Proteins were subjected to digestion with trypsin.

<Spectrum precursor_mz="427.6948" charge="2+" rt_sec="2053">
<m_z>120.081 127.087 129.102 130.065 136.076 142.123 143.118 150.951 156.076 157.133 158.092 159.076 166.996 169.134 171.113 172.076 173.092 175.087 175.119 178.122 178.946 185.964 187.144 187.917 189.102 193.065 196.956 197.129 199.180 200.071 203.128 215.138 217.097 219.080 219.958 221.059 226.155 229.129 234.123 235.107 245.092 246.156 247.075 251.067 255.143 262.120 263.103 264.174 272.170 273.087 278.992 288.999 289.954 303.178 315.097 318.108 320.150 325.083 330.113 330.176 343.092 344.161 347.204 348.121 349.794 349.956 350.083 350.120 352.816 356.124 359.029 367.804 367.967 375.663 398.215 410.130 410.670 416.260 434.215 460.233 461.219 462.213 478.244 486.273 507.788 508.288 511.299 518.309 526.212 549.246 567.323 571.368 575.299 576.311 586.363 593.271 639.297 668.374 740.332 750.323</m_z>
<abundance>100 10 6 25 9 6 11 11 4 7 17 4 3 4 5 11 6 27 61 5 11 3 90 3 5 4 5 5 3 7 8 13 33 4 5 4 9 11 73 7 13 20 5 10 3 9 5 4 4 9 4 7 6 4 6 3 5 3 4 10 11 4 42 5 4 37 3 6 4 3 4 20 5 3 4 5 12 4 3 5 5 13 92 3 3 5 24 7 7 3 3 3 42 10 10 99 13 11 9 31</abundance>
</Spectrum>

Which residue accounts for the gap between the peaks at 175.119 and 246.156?
Gap: 71.037 | Match: alanine (A) | Residue mass: 71.037

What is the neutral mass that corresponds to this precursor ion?
The expression (m/z − 1.00728) × 2 evaluates to 853.375 Da.

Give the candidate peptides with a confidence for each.
NFDMTAR
Match probability: 0.99
Could also be: nothing close

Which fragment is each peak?
m/z 175.12: y1
m/z 246.16: y2
m/z 347.20: y3
m/z 478.24: y4
m/z 593.27: y5
m/z 262.12: b2
m/z 158.09: y1-NH3
m/z 229.13: y2-NH3
m/z 330.18: y3-NH3
m/z 460.23: y4-H2O
m/z 461.22: y4-NH3
m/z 245.09: b2-NH3
m/z 234.12: a2
m/z 173.09: TA internal
m/z 219.08: DM-CO internal
m/z 235.11: FD-CO internal
m/z 247.08: DM internal
m/z 263.10: FD internal
m/z 330.11: DMT-H2O internal
m/z 348.12: DMT internal
m/z 120.08: immonium F

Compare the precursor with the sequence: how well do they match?
From the calculated m/z, 427.6949, an error of -0.2 ppm follows.